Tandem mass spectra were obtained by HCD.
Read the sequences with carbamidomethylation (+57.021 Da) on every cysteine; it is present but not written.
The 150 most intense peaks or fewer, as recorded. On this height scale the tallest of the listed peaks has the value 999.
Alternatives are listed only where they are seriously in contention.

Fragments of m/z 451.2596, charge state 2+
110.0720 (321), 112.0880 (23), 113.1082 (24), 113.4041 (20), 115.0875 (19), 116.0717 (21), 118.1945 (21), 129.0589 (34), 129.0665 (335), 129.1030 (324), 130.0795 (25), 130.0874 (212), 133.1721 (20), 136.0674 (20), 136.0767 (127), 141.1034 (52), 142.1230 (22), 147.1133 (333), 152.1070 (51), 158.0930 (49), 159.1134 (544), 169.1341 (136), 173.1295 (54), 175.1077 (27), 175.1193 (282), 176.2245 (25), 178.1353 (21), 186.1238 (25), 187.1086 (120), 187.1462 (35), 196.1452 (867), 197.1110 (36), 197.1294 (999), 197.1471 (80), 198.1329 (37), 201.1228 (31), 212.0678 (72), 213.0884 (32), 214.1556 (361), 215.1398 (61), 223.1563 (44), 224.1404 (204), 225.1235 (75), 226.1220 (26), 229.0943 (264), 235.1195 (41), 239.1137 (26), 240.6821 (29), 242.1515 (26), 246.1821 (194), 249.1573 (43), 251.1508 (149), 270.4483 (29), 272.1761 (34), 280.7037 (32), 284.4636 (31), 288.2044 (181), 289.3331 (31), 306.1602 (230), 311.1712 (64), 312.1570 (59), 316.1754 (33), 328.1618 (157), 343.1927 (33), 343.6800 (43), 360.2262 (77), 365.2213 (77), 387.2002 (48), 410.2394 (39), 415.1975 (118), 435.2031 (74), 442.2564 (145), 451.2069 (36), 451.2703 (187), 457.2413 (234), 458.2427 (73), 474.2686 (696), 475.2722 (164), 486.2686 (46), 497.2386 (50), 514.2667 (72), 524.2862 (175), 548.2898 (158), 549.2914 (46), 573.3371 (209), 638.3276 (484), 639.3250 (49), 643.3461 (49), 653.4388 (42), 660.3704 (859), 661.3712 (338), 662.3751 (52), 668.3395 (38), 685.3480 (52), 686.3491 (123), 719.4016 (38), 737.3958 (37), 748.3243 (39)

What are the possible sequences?
#1 QISVNNVK (0.99)

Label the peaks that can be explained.
129.1030 (y1-18), 130.0874 (y1-17), 147.1133 (y1), 214.1556 (a2), 224.1404 (b2-18), 225.1235 (b2-17), 242.1515 (b2), 246.1821 (y2), 311.1712 (b3-18), 312.1570 (b3-17), 328.1618 (int. VNN), 360.2262 (y3), 410.2394 (b4-18), 415.1975 (int. SVNN), 442.2564 (precursor-18^2), 457.2413 (y4-17), 458.2427 (y4-17 M+1), 474.2686 (y4), 475.2722 (y4 M+1), 524.2862 (b5-18), 573.3371 (y5), 638.3276 (b6-18), 639.3250 (b6-18 M+1), 643.3461 (y6-17), 660.3704 (y6), 661.3712 (y6 M+1), 662.3751 (y6 M+2), 737.3958 (b7-18)

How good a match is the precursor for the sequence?
By calculation the m/z is 451.2587, which means an error of +2.0 ppm.

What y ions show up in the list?
y1, y2, y3, y4, y5 and y6.

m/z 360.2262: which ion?
Assignment for m/z 360.2262: y3, i.e. the last 3 residues (NVK), charge 1+.

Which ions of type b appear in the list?
b2.